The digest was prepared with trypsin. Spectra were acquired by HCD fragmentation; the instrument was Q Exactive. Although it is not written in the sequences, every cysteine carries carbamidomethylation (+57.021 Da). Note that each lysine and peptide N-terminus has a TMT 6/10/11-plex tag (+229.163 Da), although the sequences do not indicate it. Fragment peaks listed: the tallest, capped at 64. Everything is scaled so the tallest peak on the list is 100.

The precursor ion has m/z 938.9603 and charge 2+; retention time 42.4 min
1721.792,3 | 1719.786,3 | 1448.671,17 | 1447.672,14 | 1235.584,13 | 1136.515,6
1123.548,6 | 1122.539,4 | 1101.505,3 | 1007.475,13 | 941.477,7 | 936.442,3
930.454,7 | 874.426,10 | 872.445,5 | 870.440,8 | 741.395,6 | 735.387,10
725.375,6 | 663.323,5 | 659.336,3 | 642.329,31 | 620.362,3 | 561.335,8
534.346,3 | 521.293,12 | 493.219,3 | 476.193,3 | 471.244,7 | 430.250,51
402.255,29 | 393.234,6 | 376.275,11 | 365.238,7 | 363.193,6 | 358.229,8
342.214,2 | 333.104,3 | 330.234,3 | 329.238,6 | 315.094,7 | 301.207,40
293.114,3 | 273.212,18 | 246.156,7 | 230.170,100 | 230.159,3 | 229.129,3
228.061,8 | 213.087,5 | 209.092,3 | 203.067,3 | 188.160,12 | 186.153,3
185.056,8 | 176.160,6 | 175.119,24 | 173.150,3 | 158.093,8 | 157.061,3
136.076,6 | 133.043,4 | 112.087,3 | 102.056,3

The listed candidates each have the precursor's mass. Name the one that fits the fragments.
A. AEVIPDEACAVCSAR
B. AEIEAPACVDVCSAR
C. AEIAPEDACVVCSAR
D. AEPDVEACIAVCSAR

AEPDVEACIAVCSAR (D).

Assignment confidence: 99%
Fragment ions: immonium E 102.056, immonium R-NH3 112.087, immonium C(cam) 133.043, y1-NH3 158.093, y1 175.119, PD internal 213.087, y2-NH3 229.129, whole tag 230.170, y2 246.156, a1 273.212, b1 301.207, a2 402.255, b2 430.250, y4-NH3 476.193, y4 493.219, b4 642.329, y6 663.323, b5 741.395, b6 870.440, prec-NH3^2 930.454, y8 936.442, b7 941.477, y9 1007.475, b8 1101.505, y10 1136.515, y11 1235.584, y13 1447.672, y13 13C 1448.671